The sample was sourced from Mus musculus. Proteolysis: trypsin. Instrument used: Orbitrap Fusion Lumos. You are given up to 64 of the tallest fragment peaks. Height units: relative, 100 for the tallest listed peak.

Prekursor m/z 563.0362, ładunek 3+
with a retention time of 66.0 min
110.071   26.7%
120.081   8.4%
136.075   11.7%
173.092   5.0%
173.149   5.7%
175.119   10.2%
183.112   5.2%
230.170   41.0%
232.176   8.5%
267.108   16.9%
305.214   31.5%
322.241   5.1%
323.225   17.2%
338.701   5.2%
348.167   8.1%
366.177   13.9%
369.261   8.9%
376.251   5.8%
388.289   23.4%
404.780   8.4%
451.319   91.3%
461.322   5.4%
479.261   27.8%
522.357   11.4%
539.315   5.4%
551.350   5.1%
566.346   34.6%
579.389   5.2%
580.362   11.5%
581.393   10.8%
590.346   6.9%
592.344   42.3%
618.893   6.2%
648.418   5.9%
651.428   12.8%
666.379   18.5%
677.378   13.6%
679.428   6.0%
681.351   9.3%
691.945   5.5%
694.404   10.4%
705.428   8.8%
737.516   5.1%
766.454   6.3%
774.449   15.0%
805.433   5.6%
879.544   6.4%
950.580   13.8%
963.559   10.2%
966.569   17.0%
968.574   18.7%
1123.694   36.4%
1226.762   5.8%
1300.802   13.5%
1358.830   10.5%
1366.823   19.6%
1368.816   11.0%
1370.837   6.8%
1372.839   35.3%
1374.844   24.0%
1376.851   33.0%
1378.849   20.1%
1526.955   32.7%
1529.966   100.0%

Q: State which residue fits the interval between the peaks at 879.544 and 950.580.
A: Spacing 71.036 -> alanine (A), residue mass 71.037.

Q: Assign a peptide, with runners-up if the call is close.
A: [TMTpro]-K[TMTpro]AISDLK[TMTpro], 0.99

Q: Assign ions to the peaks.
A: 451.319 = y1; 679.428 = y3; 879.544 = y5; 950.580 = y6; 737.516 = b1; 369.261 = b1²⁺; 404.780 = b2²⁺; 461.322 = b3²⁺; 1123.694 = b5; 618.893 = b6²⁺; 305.214 = tag ion

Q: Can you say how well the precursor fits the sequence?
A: Theory gives m/z 563.0360; the error is then +0.4 ppm.

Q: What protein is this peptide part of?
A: DnaJ homolog subfamily C member 3 (Dnajc3, Q91YW3), residues 206 to 212.

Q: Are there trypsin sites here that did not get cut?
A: 1 in total, after K1.

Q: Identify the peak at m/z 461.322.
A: For m/z 461.322, the assignment is b3²⁺: the first 3 residues (KAI), charge 2+.